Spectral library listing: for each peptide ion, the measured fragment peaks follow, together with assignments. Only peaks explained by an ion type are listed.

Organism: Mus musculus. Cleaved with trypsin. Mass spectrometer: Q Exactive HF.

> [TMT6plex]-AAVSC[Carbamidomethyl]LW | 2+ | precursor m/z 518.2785
{133.043, 19} "imm C(cam)";
{159.092, 27} "imm W";
{205.097, 26} "y1";
{230.170, 50} "whole tag";
{273.212, 12} "a1";
{301.207, 29} "b1";
{318.181, 3} "y2";
{344.250, 15} "a2";
{372.245, 100} "b2";
{443.318, 15} "a3";
{471.313, 64} "b3";
{530.351, 8} "a4";
{540.335, 35} "b4-H2O";
{558.345, 46} "b4";
{690.381, 45} "a5";
{700.366, 8} "b5-H2O";
{718.376, 19} "b5"
How sure: 99%

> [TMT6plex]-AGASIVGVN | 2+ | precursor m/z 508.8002
{133.061, 37} "y1";
{157.097, 5} "int VG";
{215.103, 3} "y2-NH3";
{230.170, 38} "whole tag";
{232.129, 4} "y2";
{273.212, 4} "a1";
{301.207, 9} "b1";
{358.229, 9} "b2";
{401.271, 9} "a3";
{429.266, 25} "b3";
{488.303, 14} "a4";
{498.287, 20} "b4-H2O";
{516.298, 100} "b4";
{601.387, 33} "a5";
{611.372, 14} "b5-H2O";
{629.382, 62} "b5";
{700.455, 3} "a6";
{728.450, 18} "b6";
{757.476, 2} "a7";
{785.472, 20} "b7"
How sure: 99%